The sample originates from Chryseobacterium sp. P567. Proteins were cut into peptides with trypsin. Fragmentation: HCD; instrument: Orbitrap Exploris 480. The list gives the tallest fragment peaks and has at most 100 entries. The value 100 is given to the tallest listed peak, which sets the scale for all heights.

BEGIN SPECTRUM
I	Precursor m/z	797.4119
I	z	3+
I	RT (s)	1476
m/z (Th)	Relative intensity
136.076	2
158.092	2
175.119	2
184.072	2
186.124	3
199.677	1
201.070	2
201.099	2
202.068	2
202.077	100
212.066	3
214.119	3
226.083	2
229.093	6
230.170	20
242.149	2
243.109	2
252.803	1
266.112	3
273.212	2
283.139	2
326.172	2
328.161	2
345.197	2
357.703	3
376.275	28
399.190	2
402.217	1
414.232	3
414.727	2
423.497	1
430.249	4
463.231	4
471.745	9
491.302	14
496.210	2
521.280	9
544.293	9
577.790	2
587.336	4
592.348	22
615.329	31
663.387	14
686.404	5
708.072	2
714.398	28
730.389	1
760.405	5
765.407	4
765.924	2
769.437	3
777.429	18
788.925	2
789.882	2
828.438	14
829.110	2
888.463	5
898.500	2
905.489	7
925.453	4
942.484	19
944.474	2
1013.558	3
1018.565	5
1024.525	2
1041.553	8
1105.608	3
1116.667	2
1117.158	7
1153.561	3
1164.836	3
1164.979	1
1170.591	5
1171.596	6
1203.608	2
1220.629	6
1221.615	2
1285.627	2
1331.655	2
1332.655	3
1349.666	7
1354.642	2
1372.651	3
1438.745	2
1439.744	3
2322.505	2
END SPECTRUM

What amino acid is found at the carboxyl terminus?
K = lysine.

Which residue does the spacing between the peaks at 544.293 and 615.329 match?
Gap of 71.036 observed, consistent with residue mass 71.037 for alanine (A).

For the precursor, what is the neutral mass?
It is 2389.214 Da, since (m/z − 1.00728) × 3 gives that value.

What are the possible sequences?
[TMT6plex]-AENAVNNVEN[Deamidated]SLQNATDK[TMT6plex] (99%)

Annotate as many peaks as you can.
VN-CO internal = 186.12, NN-CO internal = 201.10, VN internal = 214.12, NN internal = 229.09, whole tag = 230.17, LQ internal = 242.15, QN internal = 243.11, a1+ = 273.21, VNN internal = 328.16, y1+ = 376.28, b2+ = 430.25, y2+ = 491.30, b3+ = 544.29, a4+ = 587.34, y3+ = 592.35, b4+ = 615.33, y4+ = 663.39, a5+ = 686.40, b5+ = 714.40, y5-NH3+ = 760.41, y5+ = 777.43, b6+ = 828.44, y6+ = 905.49, b7-NH3+ = 925.45, b7+ = 942.48, a8+ = 1013.56, y7+ = 1018.57, b8-NH3+ = 1024.53, b8+ = 1041.55, y8+ = 1105.61, b9-NH3+ = 1153.56, b9+ = 1170.59, b9+ iso1 = 1171.60, y9-NH3+ = 1203.61, y9+ = 1220.63, b10+ = 1285.63, y10-H2O+ = 1331.66, y10-NH3+ = 1332.66, y10+ = 1349.67, b11-H2O+ = 1354.64, b11+ = 1372.65